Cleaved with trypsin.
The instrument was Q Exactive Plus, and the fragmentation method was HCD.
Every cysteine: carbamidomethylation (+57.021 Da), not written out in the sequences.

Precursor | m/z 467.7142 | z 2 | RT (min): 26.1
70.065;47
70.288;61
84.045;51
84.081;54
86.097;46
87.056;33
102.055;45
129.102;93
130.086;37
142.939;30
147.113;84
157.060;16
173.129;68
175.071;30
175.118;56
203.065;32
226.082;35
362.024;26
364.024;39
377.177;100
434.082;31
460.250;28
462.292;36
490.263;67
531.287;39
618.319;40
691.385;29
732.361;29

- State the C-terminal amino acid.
  R, that is, arginine.

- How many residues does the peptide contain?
  Length: 8 residues.

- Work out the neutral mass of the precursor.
  933.414 Da; that is (m/z − 1.00728) times 2.

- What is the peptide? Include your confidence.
  SDNQISDR, 0.99

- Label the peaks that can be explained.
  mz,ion
84.045,Q-17 immonium
86.097,L/I immonium
87.056,N immonium
175.071,a2
175.118,y1
203.065,b2
377.177,y3
490.263,y4
618.319,y5
732.361,y6

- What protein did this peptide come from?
  Cytospin-A (SPECC1L, Q69YQ0), residues 171 to 178.

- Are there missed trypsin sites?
  No site was missed.

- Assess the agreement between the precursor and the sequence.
  The calculated m/z comes out at 467.7149, for an error of -1.4 ppm.

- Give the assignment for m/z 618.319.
  The ion observed at m/z 618.319 is y5. It represents the last 5 residues (QISDR), charge 1+.